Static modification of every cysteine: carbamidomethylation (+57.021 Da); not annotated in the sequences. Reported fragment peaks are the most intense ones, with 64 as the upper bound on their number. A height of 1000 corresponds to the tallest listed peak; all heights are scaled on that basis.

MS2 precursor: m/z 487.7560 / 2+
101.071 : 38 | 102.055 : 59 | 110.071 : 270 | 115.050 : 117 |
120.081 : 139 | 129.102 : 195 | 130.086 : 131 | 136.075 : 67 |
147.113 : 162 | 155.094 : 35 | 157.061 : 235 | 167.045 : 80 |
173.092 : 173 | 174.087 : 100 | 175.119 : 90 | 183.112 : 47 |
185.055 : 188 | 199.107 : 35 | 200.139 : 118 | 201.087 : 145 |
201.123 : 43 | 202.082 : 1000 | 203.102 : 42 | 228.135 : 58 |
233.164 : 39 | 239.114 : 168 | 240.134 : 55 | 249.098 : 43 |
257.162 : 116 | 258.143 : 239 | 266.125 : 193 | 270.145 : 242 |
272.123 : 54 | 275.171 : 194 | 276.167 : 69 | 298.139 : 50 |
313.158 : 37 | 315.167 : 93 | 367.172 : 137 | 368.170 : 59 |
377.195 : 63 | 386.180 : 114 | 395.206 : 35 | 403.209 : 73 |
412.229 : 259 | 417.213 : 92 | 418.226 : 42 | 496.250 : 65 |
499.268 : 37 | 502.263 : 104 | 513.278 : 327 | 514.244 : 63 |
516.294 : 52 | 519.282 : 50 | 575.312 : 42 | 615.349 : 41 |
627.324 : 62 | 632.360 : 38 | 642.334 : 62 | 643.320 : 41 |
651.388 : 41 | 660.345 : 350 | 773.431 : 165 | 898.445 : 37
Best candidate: SNLFTHQK, 99%
Modifications: none | Calculated mass: 973.4981 Da | Error: -0.7 ppm | Explained intensity: 68% | Bond coverage: 6 of 7 | Precursor neutral mass: 973.497 Da
Fragment ions: 202.082 = b2, 660.345 = y5, 513.278 = y4, 110.071 = immonium H, 412.229 = y3, 258.143 = y2-NH3, 129.102 = y1-H2O, 275.171 = y2, 266.125 = int. HQ, 185.055 = b2-NH3, 239.114 = int. TH, 773.431 = y6, 147.113 = y1, 120.081 = immonium F, 367.172 = int. THQ, 130.086 = y1-NH3, 200.139 = int. NL-CO, 257.162 = y2-H2O, 386.180 = int. FTH, 174.087 = a2, 315.167 = b3, 496.250 = y4-NH3, 514.244 = int. FTHQ, 642.334 = y5-H2O, 368.170 = int. FTH-H2O, 228.135 = int. NL, 298.139 = b3-NH3, 643.320 = y5-NH3, 101.071 = immonium Q, 499.268 = int. LFTH, 395.206 = y3-NH3

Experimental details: Sample details: run type: standard. The technique used to fragment the peptides was HCD. Material: synthetic peptides.